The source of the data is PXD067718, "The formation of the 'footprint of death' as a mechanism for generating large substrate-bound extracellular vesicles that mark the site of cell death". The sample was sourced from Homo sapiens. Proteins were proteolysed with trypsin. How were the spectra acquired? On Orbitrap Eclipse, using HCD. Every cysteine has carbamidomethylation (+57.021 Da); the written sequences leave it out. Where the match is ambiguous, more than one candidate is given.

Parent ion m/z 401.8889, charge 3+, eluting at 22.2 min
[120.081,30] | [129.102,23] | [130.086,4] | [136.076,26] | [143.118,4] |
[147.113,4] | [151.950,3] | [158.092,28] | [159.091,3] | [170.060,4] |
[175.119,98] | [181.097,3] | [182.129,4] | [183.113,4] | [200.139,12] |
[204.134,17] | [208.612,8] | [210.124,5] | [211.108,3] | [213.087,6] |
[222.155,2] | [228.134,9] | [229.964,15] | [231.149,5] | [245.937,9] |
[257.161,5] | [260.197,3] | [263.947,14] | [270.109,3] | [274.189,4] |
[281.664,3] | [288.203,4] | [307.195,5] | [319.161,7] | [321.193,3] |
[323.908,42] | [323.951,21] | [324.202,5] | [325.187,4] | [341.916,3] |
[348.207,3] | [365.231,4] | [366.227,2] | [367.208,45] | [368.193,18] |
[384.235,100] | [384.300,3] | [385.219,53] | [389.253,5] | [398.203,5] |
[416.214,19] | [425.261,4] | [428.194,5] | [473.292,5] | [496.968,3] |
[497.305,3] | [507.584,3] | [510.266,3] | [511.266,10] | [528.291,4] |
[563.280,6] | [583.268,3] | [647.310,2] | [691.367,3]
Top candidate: KVHYLFPDGK, very high, 99%
PTMs: none
Elemental formula: C58H86N14O14
Mass error: +0.1 ppm
From protein: Protein DPCD (DPCD, Q9BVM2)
Organism: Homo sapiens
Residues whose order the peaks leave open: K1-H3
Peak labels:
imm F 120.081
y1-18 129.102
y1-17 130.086
imm Y 136.076
y1 147.113
y2 204.134
y4^2+ 208.612
y3 319.161
b5^2+ 321.193
b3-17 348.207
b3 365.231
y4-18 398.203
y4 416.214
b4-17 511.266
b4 528.291
y5 563.280